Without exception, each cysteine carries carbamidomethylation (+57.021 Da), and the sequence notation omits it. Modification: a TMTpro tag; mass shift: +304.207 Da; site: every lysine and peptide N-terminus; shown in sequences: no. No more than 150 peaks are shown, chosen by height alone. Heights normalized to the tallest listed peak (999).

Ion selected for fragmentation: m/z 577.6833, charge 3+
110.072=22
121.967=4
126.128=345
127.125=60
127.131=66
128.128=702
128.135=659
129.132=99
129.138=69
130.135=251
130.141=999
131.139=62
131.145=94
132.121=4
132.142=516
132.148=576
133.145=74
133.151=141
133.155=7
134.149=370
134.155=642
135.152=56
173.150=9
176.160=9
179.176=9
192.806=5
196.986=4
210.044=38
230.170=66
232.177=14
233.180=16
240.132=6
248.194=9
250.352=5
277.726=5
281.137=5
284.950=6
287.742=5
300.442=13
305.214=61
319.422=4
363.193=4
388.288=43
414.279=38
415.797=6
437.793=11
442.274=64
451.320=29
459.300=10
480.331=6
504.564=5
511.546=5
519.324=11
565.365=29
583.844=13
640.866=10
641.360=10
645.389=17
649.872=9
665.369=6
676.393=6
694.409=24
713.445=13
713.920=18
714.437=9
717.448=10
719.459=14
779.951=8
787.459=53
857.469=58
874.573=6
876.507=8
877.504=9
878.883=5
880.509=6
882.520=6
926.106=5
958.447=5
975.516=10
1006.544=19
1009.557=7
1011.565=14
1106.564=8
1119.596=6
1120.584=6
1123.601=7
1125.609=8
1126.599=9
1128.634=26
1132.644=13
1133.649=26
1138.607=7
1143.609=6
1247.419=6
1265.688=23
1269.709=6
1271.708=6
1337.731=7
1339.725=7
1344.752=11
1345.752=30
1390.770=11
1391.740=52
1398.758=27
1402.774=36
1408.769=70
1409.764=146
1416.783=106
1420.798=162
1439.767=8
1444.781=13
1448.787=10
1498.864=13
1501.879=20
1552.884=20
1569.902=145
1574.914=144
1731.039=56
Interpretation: HKSDFGK
Reliability: 70%
Other contenders: none
Ions assigned: 451.320 (y_1), 857.469 (y_5), 645.389 (y_6++), 442.274 (b_1), 874.573 (b_2), 437.793 (b_2++), 640.866 (b_6++), 414.279 (a_1), 1731.039 (parent), 110.072 (immonium H), 305.214 (whole tag), 126.128 (reporter), 127.125 (reporter), 127.131 (reporter), 128.128 (reporter), 128.135 (reporter), 129.132 (reporter), 129.138 (reporter), 130.135 (reporter), 130.141 (reporter), 131.139 (reporter), 131.145 (reporter), 132.142 (reporter), 132.148 (reporter), 133.145 (reporter), 133.151 (reporter), 133.155 (reporter), 134.149 (reporter), 134.155 (reporter), 135.152 (reporter)

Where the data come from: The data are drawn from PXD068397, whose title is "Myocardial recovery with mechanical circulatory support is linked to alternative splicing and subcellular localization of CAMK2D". The sample derives from Homo sapiens. Proteolysis was carried out with trypsin. Tandem mass spectra were obtained on Q Exactive HF-X. Where isotope peaks gave a fragment's charge, it was converted to its singly charged m/z.